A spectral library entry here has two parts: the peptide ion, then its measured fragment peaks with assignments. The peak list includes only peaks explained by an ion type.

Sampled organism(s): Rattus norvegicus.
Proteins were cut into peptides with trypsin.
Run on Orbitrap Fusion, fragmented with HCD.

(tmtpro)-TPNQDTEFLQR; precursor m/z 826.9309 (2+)
<peaks>
120.081:0.09 immonium F
158.092:0.06 y1-17
175.119:0.43 y1
212.103:0.05 internal PN
242.150:0.05 internal LQ
286.151:0.17 y2-17
303.177:0.11 y2
305.214:0.33 intact tag
340.161:0.11 internal PNQ
378.166:0.05 internal TEF
378.267:0.29 a1
399.234:0.06 y3-17
406.262:0.93 b1
416.261:0.09 y3
455.188:0.17 internal PNQD
556.235:0.05 internal PNQDT
563.329:0.38 y4
617.357:0.09 b3
685.278:0.07 internal PNQDTE
692.372:0.09 y5
793.419:1.00 y6
817.925:0.06 precursor-18^2+
860.442:0.13 b5
908.446:0.11 y7
1036.504:0.08 y8
1090.532:0.13 b7
1133.520:0.06 y9-17
1150.545:0.06 y9
1230.575:0.07 y10-17
1237.600:0.05 b8
1247.599:0.68 y10
</peaks>
Match probability: 99%

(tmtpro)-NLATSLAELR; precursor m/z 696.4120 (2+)
<peaks>
158.092:0.15 y1-17
175.119:0.65 y1
201.087:0.05 internal AE
271.176:0.19 y2-17
288.203:1.00 y2
305.214:0.10 intact tag
314.171:0.04 internal LAE
373.208:0.03 internal LATS
391.263:0.06 a1
400.219:0.04 y3-17
417.246:0.04 y3
419.257:0.34 b1
488.282:0.05 y4
504.347:0.08 a2
532.341:0.20 b2
601.367:0.05 y5
603.378:0.22 b3
686.416:0.04 b4-18
687.407:0.06 precursor-18^2+
687.901:0.08 precursor-17^2+
688.400:0.11 y6
704.426:0.10 b4
773.448:0.14 b5-18
789.447:0.09 y7
791.458:0.19 b5
860.484:0.18 y8
886.531:0.06 b6-18
904.542:0.10 b6
973.568:0.14 y9
975.579:0.14 b7
1104.621:0.13 b8
</peaks>
Match probability: 99%

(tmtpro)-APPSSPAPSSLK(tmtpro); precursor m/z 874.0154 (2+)
<peaks>
169.097:0.03 internal PA
282.145:0.06 internal PPS
305.214:0.26 intact tag
348.256:0.35 a1
369.176:0.13 internal PPSS
376.251:1.00 b1
440.213:0.04 internal PSSPA
451.319:0.26 y1
473.304:0.04 b2
537.266:0.11 internal PPSSPA
564.403:0.08 y2
651.435:0.08 y3
657.388:0.04 b4
686.393:0.15 y11^2+
738.467:0.03 y4
744.421:0.04 b5
835.520:0.36 y5
1003.609:0.14 y7
1090.642:0.03 y8
1177.674:0.03 y9
1371.777:0.11 y11
</peaks>
Match probability: 99%

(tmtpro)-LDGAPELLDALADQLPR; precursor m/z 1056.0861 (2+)
<peaks>
158.092:0.11 y1-17
175.119:0.26 y1
226.119:0.15 internal GAP
255.145:0.21 y2-17
272.172:0.20 y2
305.214:0.39 intact tag
340.186:0.13 internal PEL
390.304:0.20 a1
418.298:0.43 b1
513.314:1.00 y4
533.325:0.33 b2
590.346:0.33 b3
633.389:0.27 a4
661.383:0.66 b4
883.499:0.59 y8
887.476:0.16 b6
1450.783:0.48 y13
1578.842:0.24 y15
</peaks>
Match probability: 99%

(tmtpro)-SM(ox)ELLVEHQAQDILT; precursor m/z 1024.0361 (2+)
<peaks>
305.214:0.22 intact tag
315.130:0.13 internal AQD
364.251:0.12 a1
392.246:0.21 b1
395.167:0.19 internal EHQ
443.188:0.17 internal QAQD
604.326:0.25 b3-64
630.334:0.35 b8^2+
668.324:0.29 b3
694.364:0.68 b9^2+
717.410:0.41 b4-64
729.883:0.38 b10^2+
781.408:0.42 b4
793.912:0.22 b11^2+
830.494:0.66 b5-64
842.913:0.10 b12-17^2+
851.425:1.00 b12^2+
894.491:0.64 b5
925.473:0.09 y8
929.562:0.53 b6-64
993.560:0.48 b6
1058.605:0.75 b7-64
1122.603:0.74 b7
1259.661:0.09 b8
</peaks>
Match probability: 99%

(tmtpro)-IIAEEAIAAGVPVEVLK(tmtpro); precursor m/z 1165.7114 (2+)
<peaks>
169.134:0.06 internal VP-28
197.128:0.09 internal VP
305.214:0.36 intact tag
326.171:0.19 internal PVE
390.303:0.38 a1
401.167:0.04 internal AEEA
418.298:1.00 b1
425.239:0.18 internal VPVE
451.320:0.87 y1
503.388:0.05 a2
531.382:0.52 b2
538.323:0.06 internal PVEVL
564.404:0.47 y2
602.419:0.29 b3
663.472:0.26 y3
703.467:0.05 a4
731.462:0.30 b4
792.514:0.18 y4
832.510:0.07 a5
860.504:0.44 b5
903.546:0.06 a6
931.541:0.68 b6
970.624:0.05 y6-18
988.635:0.70 y6
1016.629:0.05 a7
1017.636:0.06 a7 13C
1044.626:0.41 b7
1115.662:0.24 b8
1144.723:0.10 y8
1186.697:0.09 b9
1215.761:0.07 y9
1216.765:0.08 y9 13C
1243.720:0.14 b10
1244.724:0.16 b10 13C
1286.801:0.08 y10
1287.802:0.08 y10 13C
1342.788:0.06 b11
</peaks>
Match probability: 99%